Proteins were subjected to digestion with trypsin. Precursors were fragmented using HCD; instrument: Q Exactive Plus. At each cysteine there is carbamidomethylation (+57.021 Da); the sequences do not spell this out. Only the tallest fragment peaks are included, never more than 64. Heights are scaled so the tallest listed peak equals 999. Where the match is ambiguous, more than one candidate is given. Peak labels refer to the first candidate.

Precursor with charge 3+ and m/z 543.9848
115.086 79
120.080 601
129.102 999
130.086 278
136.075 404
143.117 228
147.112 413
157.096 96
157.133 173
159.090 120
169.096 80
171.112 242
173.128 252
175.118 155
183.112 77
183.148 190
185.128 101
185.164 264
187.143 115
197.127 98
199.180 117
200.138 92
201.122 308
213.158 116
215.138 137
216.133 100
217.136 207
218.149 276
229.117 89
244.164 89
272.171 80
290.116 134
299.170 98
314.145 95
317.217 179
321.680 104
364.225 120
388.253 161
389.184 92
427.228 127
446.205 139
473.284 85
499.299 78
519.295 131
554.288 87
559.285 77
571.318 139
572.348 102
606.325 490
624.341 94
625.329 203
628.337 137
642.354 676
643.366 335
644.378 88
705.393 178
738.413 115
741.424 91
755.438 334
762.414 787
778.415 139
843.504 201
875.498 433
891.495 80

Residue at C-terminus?
Lysine (K).

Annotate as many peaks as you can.
y1+ +K 147.11; y2+ +A 218.15; y3+ +V 317.22; y4+ +A 388.25; y5+ +M 519.30; y6+ +S 606.33; y7+ +V 705.39; y8+ +G 762.41; y9+ +L 875.50; b2+ +SK 216.13; b6+ 571.32; b7+ +A 642.35; b7++ 321.68; b8+ +I 755.44; y1-H2O+ 129.10; y1-NH3+ 130.09; y2-H2O+ 200.14; y2-NH3+ 201.12; b6-NH3+ 554.29; b7-H2O+ 624.34; b7-NH3+ 625.33; b8-NH3+ 738.41; internal LG-CO 143.12; internal GV 157.10; internal AI-CO 157.13; internal LG 171.11; internal AI 185.13; internal SMA 290.12; internal NAI 299.17; internal GANA 314.15; internal VSMA 389.18

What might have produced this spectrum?
SKLGANAILGVSMAVAK
Match confidence: almost certain, 99%

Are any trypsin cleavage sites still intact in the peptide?
The peptide has 1, after K2.

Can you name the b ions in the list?
b2, b6, b7 and b8.

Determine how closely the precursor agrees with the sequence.
Since the calculated m/z is 543.9834, the error works out to +2.6 ppm.